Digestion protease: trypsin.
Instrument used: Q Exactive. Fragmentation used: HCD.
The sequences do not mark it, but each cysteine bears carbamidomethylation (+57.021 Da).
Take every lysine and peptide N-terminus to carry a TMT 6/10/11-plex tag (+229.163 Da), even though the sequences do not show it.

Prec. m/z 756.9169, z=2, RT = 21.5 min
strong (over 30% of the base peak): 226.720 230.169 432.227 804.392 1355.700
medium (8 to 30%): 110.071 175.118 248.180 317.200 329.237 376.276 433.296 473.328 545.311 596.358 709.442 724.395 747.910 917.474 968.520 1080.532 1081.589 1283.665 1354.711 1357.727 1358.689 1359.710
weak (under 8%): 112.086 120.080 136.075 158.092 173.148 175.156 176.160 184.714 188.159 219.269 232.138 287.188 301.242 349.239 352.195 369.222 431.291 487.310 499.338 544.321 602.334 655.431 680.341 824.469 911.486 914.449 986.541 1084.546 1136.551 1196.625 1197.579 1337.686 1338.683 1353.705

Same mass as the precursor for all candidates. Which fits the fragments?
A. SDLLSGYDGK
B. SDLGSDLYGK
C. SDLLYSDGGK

B
Looking at matched b and y ions, we get 9 for A, 16 for B and 9 for C.

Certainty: 0.99
Peak annotations: 136.075 -> immonium Y, 230.169 -> intact tag, 317.200 -> b1+, 376.276 -> y1+, 432.227 -> b2+, 433.296 -> y2+, 545.311 -> b3+, 596.358 -> y3+, 602.334 -> b4+, 709.442 -> y4+, 747.910 -> prec-H2O++, 804.392 -> b6+, 824.469 -> y5+, 911.486 -> y6+, 917.474 -> b7+, 968.520 -> y7+, 1080.532 -> b8+, 1081.589 -> y8+, 1196.625 -> y9+